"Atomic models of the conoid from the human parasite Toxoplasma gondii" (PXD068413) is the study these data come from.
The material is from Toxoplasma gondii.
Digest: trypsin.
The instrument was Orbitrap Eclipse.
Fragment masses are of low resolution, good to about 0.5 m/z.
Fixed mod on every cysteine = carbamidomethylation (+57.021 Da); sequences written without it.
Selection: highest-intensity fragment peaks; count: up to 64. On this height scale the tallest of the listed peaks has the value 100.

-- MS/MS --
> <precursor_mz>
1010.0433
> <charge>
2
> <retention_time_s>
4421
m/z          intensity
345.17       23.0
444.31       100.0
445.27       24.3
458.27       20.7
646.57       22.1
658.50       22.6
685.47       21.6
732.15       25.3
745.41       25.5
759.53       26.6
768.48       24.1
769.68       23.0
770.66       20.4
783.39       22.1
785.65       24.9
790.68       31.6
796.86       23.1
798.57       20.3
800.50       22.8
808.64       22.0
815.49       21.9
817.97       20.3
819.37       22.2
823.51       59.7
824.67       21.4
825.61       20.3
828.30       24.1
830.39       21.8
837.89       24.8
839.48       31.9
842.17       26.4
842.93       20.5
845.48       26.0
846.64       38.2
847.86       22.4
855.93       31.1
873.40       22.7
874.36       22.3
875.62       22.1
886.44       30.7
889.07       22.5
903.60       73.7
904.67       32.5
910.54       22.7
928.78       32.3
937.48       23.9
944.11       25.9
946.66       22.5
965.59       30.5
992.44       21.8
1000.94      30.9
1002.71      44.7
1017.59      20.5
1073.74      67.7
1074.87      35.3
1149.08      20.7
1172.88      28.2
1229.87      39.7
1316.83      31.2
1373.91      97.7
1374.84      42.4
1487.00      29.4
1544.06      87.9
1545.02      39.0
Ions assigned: 444.31 = y4, 658.50 = y6, 759.53 = y7, 846.64 = y8, 903.60 = y9, 1002.71 = y10, 1073.74 = y11, 1172.88 = y12, 1229.87 = y13, 1316.83 = y14, 1373.91 = y15, 1487.00 = y16, 1544.06 = y17, 646.57 = b7, 790.68 = b9, 946.66 = b11, 1017.59 = b12, 345.17 = b4-H2O, 458.27 = b5-H2O, 685.47 = b8-H2O, 1000.94 = parent-H2O++, 445.27 = y4 isotope, 904.67 = y9 isotope, 1074.87 = y11 isotope, 1374.84 = y15 isotope, 1545.02 = y17 isotope
Peptide: AGM[Oxidation]SLGLGSGVAVGSTTLPTVK
Assignment confidence: near certain, 99%
Theoretical neutral mass: 2018.0718 Da | Error: +0.1 ppm | Cleavages seen: 13 of 21 | Source protein: Rhoptry metalloprotease toxolysin TLN1 (TLN1, S8G9G0)